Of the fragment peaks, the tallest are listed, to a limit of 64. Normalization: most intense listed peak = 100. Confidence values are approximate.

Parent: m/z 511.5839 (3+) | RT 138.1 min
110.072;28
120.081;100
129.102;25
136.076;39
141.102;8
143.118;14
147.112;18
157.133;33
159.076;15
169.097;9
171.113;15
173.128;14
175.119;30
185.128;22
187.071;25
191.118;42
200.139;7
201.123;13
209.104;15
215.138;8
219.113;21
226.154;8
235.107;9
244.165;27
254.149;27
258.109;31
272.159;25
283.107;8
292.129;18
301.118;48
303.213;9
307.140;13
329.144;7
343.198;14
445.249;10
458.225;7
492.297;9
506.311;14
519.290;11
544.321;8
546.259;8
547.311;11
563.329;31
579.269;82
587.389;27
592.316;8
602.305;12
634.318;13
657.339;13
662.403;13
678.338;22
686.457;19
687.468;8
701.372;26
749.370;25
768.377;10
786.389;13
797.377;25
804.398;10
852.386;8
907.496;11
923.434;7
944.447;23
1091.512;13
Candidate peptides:
  LADAAFFYDTDRK - 0.99
PTMs: none
Formula: C70H101N17O22
Precursor error: -0.5 ppm
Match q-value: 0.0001
Observed mass: 1531.730 Da
Order not shown by the fragments: L1-A2, D3-A5, T10-D11
Peak assignments: [(147.112, "y1 +K"), (303.213, "y2 +R"), (519.290, "y4 +TD"), (634.318, "y5 +D"), (797.377, "y6 +Y"), (944.447, "y7 +F"), (1091.512, "y8 +F"), (546.259, "y8^2"), (185.128, "b2 +LA"), (129.102, "y1-H2O"), (157.133, "a2"), (272.159, "a3"), (258.109, "internal-ADA"), (329.144, "internal-ADAA"), (120.081, "immonium F"), (136.076, "immonium Y")]

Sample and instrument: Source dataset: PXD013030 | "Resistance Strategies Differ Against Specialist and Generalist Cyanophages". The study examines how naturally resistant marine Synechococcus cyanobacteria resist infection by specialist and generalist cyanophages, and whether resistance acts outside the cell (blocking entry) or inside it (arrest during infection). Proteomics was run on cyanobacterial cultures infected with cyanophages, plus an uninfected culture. Sample details: organism: Synechococcus; treatment: cyanophage infection. Peptides were generated by digestion with trypsin. MS/MS on Q Exactive, fragmentation by HCD.